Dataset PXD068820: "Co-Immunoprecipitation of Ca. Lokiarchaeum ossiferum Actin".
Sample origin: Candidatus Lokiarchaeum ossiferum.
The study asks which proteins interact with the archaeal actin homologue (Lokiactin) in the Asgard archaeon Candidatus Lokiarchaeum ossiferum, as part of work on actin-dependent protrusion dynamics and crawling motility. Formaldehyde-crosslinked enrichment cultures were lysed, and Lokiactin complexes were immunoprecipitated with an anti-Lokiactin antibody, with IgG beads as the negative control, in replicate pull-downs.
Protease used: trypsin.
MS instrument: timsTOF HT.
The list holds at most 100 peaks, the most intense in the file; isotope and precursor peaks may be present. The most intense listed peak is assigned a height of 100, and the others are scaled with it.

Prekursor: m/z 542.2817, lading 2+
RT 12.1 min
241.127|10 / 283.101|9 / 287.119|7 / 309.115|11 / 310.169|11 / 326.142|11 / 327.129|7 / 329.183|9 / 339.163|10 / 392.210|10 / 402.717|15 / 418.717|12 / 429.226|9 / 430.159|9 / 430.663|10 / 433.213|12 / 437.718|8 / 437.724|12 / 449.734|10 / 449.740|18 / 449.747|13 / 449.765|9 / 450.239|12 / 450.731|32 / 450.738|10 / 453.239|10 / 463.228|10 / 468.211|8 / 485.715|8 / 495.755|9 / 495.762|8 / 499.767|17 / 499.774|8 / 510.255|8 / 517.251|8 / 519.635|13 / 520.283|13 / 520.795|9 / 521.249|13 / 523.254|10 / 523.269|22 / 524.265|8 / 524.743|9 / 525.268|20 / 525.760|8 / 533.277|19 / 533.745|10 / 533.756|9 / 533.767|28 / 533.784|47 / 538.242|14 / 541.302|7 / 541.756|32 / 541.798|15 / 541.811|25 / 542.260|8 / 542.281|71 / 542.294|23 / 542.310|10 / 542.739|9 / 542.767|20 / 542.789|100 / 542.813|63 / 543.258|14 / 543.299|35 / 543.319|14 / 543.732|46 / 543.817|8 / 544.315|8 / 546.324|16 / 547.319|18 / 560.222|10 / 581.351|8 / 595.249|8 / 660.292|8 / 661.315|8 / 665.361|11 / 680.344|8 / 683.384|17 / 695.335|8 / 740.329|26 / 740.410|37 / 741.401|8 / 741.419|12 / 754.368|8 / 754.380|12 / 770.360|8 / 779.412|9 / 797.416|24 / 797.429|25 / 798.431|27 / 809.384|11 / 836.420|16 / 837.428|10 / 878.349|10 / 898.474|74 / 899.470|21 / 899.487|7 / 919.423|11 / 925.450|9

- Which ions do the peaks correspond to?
  546.324 is y(6); 683.384 is y(7); 740.410 is y(8); 797.429 is y(9); 898.474 is y(10); 449.740 is y(10)^2; 538.242 is b(6); 595.249 is b(7); 809.384 is b(9); 665.361 is y(7)-H2O; 779.412 is y(9)-H2O; 326.142 is b(4)-H2O; 327.129 is b(4)-NH3; 919.423 is b(11)-H2O; 533.277 is precursor-H2O^2; 533.767 is precursor-NH3^2; 542.281 is precursor^2; 450.239 is y(10)^2 isotope; 450.738 is y(10)^2 2nd isotope; 741.419 is y(8) isotope; 899.470 is y(10) isotope

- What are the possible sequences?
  {"GQTGGHGLTAGK": "99%"}

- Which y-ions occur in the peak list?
  y6, y7, y8, y9 and y10.

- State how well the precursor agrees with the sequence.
  Error +1.8 ppm vs. calculated m/z 542.2807.

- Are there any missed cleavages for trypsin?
  Missed cleavages: none.